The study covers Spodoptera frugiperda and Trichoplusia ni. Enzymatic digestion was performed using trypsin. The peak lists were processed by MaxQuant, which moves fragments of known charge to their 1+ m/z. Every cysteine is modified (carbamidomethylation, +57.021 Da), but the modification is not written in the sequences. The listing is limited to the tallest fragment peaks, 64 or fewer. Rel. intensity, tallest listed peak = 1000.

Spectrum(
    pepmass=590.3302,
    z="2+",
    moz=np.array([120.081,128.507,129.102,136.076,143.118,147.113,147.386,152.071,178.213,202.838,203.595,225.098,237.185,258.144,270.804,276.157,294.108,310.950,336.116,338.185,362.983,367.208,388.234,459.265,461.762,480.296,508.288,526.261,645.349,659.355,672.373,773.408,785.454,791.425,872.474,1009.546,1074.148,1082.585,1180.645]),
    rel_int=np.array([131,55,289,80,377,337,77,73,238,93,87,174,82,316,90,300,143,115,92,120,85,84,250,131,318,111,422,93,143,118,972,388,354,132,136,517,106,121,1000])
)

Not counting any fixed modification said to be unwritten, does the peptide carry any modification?
No.

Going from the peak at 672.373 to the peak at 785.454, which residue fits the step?
With a residue mass of 113.084, leucine or isoleucine (L/I) matches the gap of 113.081.

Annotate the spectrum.
mz,ion
147.113,y1
276.157,y2
672.373,y5
785.454,y6
461.762,y7(2+)
1009.546,y8
258.144,b3
508.288,b5
791.425,b7
129.102,y1-H2O
773.408,b7-H2O
143.118,a2
480.296,a5
225.098,internal SH
338.185,internal SHL

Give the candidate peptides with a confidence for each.
AVSHLPWIEK, probability 99%